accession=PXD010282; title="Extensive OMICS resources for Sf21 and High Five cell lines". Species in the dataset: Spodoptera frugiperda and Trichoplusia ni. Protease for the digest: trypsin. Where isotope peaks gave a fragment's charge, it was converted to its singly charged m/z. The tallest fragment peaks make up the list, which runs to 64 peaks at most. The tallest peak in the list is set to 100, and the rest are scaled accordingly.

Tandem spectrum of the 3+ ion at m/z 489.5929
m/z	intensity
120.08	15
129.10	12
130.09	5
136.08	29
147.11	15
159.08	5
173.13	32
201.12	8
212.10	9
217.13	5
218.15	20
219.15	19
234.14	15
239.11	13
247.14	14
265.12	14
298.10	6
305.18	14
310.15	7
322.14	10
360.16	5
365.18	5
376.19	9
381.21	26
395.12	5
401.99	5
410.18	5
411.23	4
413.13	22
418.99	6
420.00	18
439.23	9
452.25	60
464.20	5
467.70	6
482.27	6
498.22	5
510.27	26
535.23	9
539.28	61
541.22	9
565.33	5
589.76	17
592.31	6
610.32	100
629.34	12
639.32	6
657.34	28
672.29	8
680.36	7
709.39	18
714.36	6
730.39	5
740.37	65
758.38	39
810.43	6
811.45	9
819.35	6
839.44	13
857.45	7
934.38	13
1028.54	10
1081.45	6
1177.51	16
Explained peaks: {"imm(F)": 120.08, "y1-H2O": 129.10, "y1-NH3": 130.09, "imm(Y)": 136.08, "y1": 147.11, "internal-AS": 159.08, "a2": 173.13, "b2": 201.12, "y2": 218.15, "internal-TH": 239.11, "internal-THA": 310.15, "internal-SAY": 322.14, "y3": 381.21, "a4": 411.23, "b4": 439.23, "y4": 452.25, "a5": 482.27, "b5": 510.27, "y5": 539.28, "y6-H2O": 592.31, "y6": 610.32, "a6": 629.34, "b6-H2O": 639.32, "b6": 657.34, "y7": 709.39, "a7": 730.39, "b7-H2O": 740.37, "b7": 758.38, "y8": 810.43, "b8-H2O": 839.44, "b8": 857.45, "y10": 1028.54}
Potential peptides:
1. SLTHAFTVASAYAK [99%]
Error: +0.2 ppm
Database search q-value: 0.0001
Stretches of unproven order: S1-L2, T3-H4